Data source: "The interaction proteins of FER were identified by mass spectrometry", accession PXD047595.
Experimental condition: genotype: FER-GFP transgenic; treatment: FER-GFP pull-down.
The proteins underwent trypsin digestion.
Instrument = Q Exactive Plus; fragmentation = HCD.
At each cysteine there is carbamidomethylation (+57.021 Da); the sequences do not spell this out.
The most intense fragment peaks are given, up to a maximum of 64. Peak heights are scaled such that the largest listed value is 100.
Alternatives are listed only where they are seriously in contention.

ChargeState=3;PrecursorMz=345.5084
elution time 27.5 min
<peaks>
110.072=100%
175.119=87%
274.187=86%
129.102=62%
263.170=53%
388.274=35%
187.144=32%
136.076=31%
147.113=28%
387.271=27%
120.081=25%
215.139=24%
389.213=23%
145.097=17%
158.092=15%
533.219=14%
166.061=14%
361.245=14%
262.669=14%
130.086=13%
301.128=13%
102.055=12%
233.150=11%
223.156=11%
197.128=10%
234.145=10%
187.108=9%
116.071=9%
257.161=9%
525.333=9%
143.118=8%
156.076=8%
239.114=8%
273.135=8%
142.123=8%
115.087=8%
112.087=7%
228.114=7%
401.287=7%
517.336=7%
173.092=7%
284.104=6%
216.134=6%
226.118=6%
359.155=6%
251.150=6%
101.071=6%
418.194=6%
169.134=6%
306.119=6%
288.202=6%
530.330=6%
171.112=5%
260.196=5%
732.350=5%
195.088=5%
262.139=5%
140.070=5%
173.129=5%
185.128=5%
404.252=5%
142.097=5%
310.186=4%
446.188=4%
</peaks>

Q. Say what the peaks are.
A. 112.09 [Imm-R-NH3], 158.09 [y1-NH3], 175.12 [y1], 257.16 [y2-NH3], 274.19 [y2], 359.16 [internal KDD], 389.21 [y3], 418.19 [b4], 446.19 [internal SKDD], 533.22 [b5], 732.35 [y6]

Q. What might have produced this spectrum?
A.
1. SSKDDIDVR	99%

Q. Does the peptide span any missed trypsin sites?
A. 1 missed: after K3.